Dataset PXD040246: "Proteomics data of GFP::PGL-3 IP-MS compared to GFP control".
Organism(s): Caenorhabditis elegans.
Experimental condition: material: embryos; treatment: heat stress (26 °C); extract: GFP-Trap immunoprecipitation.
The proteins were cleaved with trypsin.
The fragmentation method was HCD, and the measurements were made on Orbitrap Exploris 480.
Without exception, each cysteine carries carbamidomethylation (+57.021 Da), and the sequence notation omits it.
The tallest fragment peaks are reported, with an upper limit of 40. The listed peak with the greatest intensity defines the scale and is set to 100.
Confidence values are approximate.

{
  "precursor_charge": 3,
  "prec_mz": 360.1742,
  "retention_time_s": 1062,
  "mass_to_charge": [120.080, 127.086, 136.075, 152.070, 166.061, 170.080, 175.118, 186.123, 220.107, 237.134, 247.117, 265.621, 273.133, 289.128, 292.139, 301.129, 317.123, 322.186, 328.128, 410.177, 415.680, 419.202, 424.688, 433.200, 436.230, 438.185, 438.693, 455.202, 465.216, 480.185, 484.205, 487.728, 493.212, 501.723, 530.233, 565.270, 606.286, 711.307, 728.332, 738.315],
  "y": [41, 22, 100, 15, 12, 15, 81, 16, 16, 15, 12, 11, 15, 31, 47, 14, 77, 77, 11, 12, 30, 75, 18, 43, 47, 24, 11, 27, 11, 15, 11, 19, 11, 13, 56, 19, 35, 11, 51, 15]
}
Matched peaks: immonium Y 136.075, y1 175.118, y2 322.186, y3-NH3 419.202, y5 728.332, y3 436.230, y6(2+) 433.200, immonium F 120.080, y4 565.270, y6-NH3(2+) 424.688, a2 186.123, int. HY-CO 273.133, int. VH 237.134, int. HY 301.129, y5-NH3 711.307
Call: NVHYENFR
Match probability: 99%
Elemental formula: C48H67N15O14
Mass error: +1.5 ppm
Intensity explained: 53%
Backbone bonds with an ion: 6 of 7
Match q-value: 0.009
Protein's organism: Caenorhabditis elegans
Observed mass: 1077.501 Da
Order taken from the database: N1-V2